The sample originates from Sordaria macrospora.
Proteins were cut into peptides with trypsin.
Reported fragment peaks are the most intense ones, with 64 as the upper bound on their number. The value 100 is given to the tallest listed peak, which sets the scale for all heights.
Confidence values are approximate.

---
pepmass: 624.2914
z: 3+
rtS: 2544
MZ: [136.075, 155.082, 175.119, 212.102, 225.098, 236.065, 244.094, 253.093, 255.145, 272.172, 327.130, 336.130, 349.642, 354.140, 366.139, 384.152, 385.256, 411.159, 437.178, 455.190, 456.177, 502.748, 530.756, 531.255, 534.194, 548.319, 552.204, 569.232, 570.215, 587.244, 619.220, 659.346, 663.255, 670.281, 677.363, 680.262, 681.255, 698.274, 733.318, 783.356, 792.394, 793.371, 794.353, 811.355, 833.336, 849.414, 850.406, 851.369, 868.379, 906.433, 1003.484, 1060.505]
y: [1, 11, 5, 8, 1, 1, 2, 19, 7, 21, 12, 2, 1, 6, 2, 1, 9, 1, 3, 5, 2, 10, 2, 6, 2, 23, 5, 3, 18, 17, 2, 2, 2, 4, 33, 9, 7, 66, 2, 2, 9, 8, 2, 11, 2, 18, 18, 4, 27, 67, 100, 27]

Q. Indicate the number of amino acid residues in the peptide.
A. 17 residues in total.

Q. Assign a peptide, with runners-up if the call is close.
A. DHTTDQLGPGGDEYLPR
Match confidence: high
Next best: none in contention

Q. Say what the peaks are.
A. 136.075: imm Y, 155.082: internal GP, 175.119: y1, 212.102: internal GPG, 225.098: a2, 244.094: internal DQ, 253.093: b2, 255.145: y2-NH3, 272.172: y2, 327.130: internal PGGD, 336.130: b3-H2O, 349.642: b6^2+, 354.140: b3, 385.256: y3, 437.178: b4-H2O, 455.190: b4, 530.756: y10^2+, 548.319: y4, 552.204: b5-H2O, 570.215: b5, 659.346: y5-H2O, 670.281: a6, 677.363: y5, 680.262: b6-H2O, 698.274: b6, 792.394: y6, 811.355: b7, 849.414: y7, 868.379: b8, 906.433: y8, 1003.484: y9, 1060.505: y10

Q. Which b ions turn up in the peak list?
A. b2, b3, b4, b5, b6, b7 and b8.

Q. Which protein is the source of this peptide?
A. RSC complex subunit Rsc7 (SMACR_02795, A0A8S9A1W3), residues 146 to 162.

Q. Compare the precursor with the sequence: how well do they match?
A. By calculation the m/z is 624.2904, which means an error of +1.6 ppm.